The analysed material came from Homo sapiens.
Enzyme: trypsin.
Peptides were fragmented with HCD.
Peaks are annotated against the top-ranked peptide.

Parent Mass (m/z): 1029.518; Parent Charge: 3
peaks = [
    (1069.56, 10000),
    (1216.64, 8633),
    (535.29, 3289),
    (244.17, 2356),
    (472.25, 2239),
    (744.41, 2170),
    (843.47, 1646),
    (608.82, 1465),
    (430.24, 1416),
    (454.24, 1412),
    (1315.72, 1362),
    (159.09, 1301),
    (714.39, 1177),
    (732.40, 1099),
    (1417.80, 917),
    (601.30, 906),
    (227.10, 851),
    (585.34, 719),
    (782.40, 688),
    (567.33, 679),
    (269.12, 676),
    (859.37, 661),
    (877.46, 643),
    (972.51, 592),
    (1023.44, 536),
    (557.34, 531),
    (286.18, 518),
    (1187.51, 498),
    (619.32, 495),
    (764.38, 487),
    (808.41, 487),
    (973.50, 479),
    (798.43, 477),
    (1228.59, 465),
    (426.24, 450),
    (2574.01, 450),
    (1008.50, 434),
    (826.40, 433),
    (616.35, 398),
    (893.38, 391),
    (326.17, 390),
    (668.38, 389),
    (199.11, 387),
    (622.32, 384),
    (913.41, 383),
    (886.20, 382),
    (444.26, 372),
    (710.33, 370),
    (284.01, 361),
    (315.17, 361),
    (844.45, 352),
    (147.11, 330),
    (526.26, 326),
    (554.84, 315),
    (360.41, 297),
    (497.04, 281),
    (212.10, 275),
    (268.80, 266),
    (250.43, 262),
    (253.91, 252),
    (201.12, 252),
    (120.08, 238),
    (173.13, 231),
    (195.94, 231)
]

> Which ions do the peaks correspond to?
{"y1": 147.11, "y2": 244.17, "y3": 430.24, "y5": 616.35, "y7": 744.41, "y8": 843.47, "y9": 972.51, "y10": 1069.56, "y10++": 535.29, "y11": 1216.64, "y11++": 608.82, "y12": 1315.72, "b3": 286.18, "b4": 472.25, "b5": 585.34, "b6": 732.40, "b10": 1228.59, "b4-H2O": 454.24, "b5-H2O": 567.33, "b6-H2O": 714.39, "b7-H2O": 877.46, "b8-H2O": 1008.50, "a4": 444.26, "a5": 557.34, "TV-CO internal": 173.13, "PE-CO internal": 199.11, "TV internal": 201.12, "PE internal": 227.10, "VSAG internal": 315.17, "PEV internal": 326.17, "immonium F": 120.08, "immonium W": 159.09}

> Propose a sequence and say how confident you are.
IATWLFYMSDVSAGGATVFPEVGASVWPK [99%]

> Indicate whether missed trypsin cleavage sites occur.
Count: 0.